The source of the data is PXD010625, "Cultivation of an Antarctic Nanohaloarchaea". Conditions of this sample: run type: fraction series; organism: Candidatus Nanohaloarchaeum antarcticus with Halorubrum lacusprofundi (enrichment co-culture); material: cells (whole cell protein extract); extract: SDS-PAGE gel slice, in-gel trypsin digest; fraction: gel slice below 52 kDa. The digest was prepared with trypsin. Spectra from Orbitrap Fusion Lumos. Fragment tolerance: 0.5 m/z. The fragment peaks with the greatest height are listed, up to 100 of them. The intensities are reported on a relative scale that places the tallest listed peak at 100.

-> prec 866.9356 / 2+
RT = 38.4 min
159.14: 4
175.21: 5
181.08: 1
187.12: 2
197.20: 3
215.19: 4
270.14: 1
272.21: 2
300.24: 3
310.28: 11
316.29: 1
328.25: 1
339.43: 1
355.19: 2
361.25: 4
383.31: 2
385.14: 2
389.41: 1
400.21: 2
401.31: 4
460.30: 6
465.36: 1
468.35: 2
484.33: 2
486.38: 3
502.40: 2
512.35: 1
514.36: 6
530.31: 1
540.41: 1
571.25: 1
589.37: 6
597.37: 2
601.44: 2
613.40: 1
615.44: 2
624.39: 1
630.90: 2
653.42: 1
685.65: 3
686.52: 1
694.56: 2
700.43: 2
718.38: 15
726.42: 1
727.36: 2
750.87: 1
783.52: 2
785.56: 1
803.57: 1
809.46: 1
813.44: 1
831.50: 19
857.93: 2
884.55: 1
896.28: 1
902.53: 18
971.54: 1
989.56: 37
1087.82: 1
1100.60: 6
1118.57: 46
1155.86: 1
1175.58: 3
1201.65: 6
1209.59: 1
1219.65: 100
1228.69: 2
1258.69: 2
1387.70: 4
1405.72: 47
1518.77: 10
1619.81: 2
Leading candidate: LTLWTESAIEEVADR
Confidence: 90%
Could also be: n/a
Matched intensity: 84%
Cleavages seen: 10 of 14
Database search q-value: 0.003
Ion assignments:
159.14: immonium W
175.21: y(1)
187.12: a(2)
197.20: b(2)-18
215.19: b(2)
272.21: y(2)-18
300.24: a(3)
310.28: b(3)-18
361.25: y(3)
460.30: y(4)
486.38: a(4)
514.36: b(4)
589.37: y(5)
597.37: b(5)-18
700.43: y(6)-18
718.38: y(6)
831.50: y(7) or b(7)
857.93: p-18(2+)
902.53: y(8) or b(8)
989.56: y(9)
1100.60: y(10)-18
1118.57: y(10)
1201.65: y(11)-18
1219.65: y(11)
1387.70: y(12)-18
1405.72: y(12)
1518.77: y(13)